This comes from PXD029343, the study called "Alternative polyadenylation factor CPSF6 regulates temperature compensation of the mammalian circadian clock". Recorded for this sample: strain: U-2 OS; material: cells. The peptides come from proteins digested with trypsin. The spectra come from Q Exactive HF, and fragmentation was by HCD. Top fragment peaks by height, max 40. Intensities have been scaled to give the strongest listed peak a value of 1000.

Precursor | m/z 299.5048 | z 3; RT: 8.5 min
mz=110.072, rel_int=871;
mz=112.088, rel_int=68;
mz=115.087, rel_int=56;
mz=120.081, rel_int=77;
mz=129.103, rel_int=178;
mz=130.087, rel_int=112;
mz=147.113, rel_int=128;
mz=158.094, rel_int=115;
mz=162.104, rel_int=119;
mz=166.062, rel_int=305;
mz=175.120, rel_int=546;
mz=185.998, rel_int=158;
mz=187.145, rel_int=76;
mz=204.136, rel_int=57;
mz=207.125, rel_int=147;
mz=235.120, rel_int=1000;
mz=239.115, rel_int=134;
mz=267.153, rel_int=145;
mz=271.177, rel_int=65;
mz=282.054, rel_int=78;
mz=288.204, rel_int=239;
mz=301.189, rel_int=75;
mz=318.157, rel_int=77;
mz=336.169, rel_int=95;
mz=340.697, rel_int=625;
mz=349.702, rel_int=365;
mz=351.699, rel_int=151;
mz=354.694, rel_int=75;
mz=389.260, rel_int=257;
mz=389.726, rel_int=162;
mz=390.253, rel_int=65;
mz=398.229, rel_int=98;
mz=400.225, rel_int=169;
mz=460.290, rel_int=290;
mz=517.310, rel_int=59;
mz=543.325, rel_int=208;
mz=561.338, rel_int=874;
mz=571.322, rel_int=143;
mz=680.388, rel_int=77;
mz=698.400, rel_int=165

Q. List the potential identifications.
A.
1) TPHTATLR (confident, 99%)

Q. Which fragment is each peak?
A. 110.072 imm. H; 112.088 imm. R-NH3; 158.094 y1-NH3; 175.120 y1; 207.125 int. PH-CO; 235.120 int. PH; 239.115 int. HT; 271.177 y2-NH3; 288.204 y2; 318.157 b3-H2O; 336.169 b3; 340.697 y6-H2O(2+); 349.702 y6(2+); 398.229 y7(2+); 460.290 y4; 543.325 y5-H2O; 561.338 y5; 680.388 y6-H2O; 698.400 y6

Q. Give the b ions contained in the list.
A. b3.

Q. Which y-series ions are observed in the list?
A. y1, y2, y4, y5, y6 and y7.

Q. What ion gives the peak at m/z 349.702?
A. What appears at m/z 349.702 is y6(2+), namely the last 6 residues (HTATLR), charge 2+.